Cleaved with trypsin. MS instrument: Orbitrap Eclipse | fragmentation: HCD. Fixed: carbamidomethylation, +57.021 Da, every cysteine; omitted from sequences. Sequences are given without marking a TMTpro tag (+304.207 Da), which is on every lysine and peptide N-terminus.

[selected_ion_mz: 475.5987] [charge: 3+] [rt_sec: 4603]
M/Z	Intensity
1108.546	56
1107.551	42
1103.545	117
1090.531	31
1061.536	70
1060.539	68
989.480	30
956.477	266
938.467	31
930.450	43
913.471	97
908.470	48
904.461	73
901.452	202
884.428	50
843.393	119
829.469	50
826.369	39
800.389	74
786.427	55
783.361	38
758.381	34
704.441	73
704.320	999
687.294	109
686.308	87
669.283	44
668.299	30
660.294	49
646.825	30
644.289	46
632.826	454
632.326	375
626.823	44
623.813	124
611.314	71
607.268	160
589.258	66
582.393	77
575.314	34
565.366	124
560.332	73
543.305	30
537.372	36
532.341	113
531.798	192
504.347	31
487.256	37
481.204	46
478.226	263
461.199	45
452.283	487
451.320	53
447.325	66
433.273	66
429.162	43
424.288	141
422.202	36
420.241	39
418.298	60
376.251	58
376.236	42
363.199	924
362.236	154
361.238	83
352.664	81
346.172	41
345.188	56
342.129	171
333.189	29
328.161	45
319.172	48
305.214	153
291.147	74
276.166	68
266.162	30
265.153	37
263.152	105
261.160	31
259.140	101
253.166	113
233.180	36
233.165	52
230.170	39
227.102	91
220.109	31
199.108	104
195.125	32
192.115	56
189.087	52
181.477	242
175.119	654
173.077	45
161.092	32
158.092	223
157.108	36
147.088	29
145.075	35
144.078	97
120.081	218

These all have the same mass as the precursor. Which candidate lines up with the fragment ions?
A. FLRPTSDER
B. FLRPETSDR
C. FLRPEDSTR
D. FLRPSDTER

Answer: C
Ion types: b and y; matched: 8 for A, 9 for B, 13 for C and 8 for D.

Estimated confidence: 0.99
What each peak is: 175.119 y(1), 276.166 y(2), 363.199 y(3), 478.226 y(4), 607.268 y(5), 704.320 y(6), 352.664 y(6)^2, 487.256 y(8)^2, 452.283 b(1), 565.366 b(2), 361.238 b(3)^2, 531.798 b(6)^2, 575.314 b(7)^2, 157.108 y(1)-H2O, 158.092 y(1)-NH3, 259.140 y(2)-NH3, 345.188 y(3)-H2O, 346.172 y(3)-NH3, 461.199 y(4)-NH3, 589.258 y(5)-H2O, 686.308 y(6)-H2O, 687.294 y(6)-NH3, 843.393 y(7)-NH3, 422.202 y(7)-NH3^2, 956.477 y(8)-NH3, 704.441 b(3)-NH3, 424.288 a(1), 537.372 a(2), 161.092 int(ST-CO), 189.087 int(ST), 199.108 int(PE-CO), 227.102 int(PE), 342.129 int(PED), 429.162 int(PEDS), 120.081 imm(F), 305.214 tag ion